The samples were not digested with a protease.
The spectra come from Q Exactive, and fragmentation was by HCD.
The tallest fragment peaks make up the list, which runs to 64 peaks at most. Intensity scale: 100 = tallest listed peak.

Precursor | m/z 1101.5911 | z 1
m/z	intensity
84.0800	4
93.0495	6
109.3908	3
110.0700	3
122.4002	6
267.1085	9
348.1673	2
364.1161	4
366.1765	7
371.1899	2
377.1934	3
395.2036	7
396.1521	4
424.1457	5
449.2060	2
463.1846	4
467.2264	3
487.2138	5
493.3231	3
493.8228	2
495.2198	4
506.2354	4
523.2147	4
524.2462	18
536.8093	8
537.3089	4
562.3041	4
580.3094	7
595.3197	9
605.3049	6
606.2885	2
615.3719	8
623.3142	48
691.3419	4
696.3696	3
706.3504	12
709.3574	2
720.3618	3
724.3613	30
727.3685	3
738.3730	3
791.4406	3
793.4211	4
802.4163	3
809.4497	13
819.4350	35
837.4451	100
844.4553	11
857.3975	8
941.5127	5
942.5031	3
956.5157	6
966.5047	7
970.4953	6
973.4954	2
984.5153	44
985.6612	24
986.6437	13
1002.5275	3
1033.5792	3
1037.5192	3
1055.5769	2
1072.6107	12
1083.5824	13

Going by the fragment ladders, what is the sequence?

The precursor's neutral mass is 1100.584 Da, given m/z 1101.5911 and charge 1+.

b fragments, read from the N-terminus, starting with one proton (1.007):
b(n) 395.2036: +394.1963 = a gap, left open
b(n) 524.2462: +129.0426 = E
b(n) 623.3142: +99.0680 = V
b(n) 724.3613: +101.0471 = T
b(n) 837.4451: +113.0838 = L/I
b(n) 984.5153: +147.0702 = F
MH+ less water exceeds the last b ion by 99.07, corresponding to V

From these steps alone: <gap 394.1963>EVTLFV. Mass does not tell L from I, so L stands for either.

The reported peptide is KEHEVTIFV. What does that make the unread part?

Gap 394.1963 -> KEH (394.196)
Calculated mass 1100.587 Da; observed 1100.584 Da.

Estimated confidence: almost certain
Ions assigned: 84.0800 -> imm(K-17), 110.0700 -> imm(H), 267.1085 -> internal EH, 348.1673 -> internal HEV-18, 366.1765 -> internal HEV, 395.2036 -> b3, 396.1521 -> internal EHE, 467.2264 -> internal HEVT, 495.2198 -> internal EHEV, 506.2354 -> b4-18, 524.2462 -> b4, 595.3197 -> a5, 605.3049 -> b5-18, 606.2885 -> b5-17, 623.3142 -> b5, 696.3696 -> a6, 706.3504 -> b6-18, 724.3613 -> b6, 809.4497 -> a7, 819.4350 -> b7-18, 837.4451 -> b7, 844.4553 -> y7, 956.5157 -> a8, 966.5047 -> b8-18, 973.4954 -> y8, 984.5153 -> b8, 1083.5824 -> precursor-18